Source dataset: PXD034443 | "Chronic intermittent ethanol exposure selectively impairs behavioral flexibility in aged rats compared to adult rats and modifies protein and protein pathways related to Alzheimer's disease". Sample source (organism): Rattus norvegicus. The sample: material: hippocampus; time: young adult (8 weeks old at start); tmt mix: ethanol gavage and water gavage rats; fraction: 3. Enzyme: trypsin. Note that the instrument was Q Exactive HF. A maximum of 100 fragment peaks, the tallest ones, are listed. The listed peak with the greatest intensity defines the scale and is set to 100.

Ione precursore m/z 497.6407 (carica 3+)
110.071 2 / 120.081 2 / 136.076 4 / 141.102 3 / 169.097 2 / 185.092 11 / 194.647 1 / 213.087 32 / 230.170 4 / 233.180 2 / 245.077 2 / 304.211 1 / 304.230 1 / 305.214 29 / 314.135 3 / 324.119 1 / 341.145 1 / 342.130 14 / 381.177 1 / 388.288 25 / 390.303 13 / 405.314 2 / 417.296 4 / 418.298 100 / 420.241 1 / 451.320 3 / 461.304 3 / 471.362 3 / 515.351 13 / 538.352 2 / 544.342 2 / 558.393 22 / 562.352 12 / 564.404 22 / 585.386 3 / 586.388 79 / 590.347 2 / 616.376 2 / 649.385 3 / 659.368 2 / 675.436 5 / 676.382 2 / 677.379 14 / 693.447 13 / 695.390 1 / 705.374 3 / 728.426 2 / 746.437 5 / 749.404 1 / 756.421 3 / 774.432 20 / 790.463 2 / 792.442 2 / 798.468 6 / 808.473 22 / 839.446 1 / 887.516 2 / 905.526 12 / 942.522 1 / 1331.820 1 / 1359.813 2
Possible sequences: {"(+304.21)-LPAPDEK(+304.21)I": 0.99}
Mods: a TMTpro tag on the N-terminus and a TMTpro tag on K7; Error: +0.1 ppm; Measured neutral mass: 1489.900 Da; Order not shown by the fragments: none
Ion assignments:
ion	m/z
b(1)	418.298
b(3)	586.388
PD internal	213.087
whole tag	305.214
y(2)	564.404
y(4)	808.473
a(3)	558.393
PDEK(+304.21) internal	774.432
PDE internal	342.130
DEK(+304.21) internal	677.379
y(3)	693.447
a(1)	390.303
b(2)	515.351
y(5)	905.526
EK(+304.21) internal	562.352
PD-CO internal	185.092
b(5)	798.468
y(3)-H2O	675.436
PA-CO internal	141.102
y(5)-H2O	887.516
y(4)-H2O	790.463
b(7)	1359.813
DEK(+304.21)-H2O internal	659.368
DE internal	245.077
PA internal	169.097
EK(+304.21)-H2O internal	544.342
PDE-H2O internal	324.119
PAPD internal	381.177
a(7)	1331.820
PAPDEK(+304.21) internal	942.522